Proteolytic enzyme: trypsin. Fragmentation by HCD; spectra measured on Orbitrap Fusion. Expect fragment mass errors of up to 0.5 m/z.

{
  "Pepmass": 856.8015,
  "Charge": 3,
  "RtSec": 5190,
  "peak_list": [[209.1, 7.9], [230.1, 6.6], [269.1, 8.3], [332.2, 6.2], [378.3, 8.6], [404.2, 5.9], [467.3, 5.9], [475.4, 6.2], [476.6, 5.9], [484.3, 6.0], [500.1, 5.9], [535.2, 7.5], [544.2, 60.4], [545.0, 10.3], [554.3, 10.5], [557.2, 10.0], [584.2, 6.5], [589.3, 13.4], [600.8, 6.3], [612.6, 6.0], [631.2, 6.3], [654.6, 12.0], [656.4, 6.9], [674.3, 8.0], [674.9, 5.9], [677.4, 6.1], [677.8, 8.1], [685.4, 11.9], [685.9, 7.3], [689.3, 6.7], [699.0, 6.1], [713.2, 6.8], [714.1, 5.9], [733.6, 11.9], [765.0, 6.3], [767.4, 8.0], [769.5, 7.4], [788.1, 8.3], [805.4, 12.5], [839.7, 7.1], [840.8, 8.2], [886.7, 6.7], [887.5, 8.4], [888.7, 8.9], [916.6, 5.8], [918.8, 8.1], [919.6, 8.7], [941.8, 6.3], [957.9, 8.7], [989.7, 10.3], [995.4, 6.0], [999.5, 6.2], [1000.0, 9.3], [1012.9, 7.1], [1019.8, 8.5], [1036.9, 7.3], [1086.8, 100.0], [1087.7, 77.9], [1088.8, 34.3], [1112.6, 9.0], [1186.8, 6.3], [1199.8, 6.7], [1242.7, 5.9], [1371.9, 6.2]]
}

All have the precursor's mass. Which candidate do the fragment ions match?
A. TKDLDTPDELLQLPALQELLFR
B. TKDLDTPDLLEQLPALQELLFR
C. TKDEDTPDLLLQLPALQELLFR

B: TKDLDTPDLLEQLPALQELLFR.

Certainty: 0.99
Fragment assignments:
544.2,y9++
557.2,b10++
612.6,b11-H2O++
674.3,b6
677.8,y5
685.4,b12++
805.4,y6
886.7,b8
918.8,y7
989.7,y8
999.5,b9
1086.8,y9
1087.7,y9 iso1
1112.6,b10 or y19++
1199.8,y10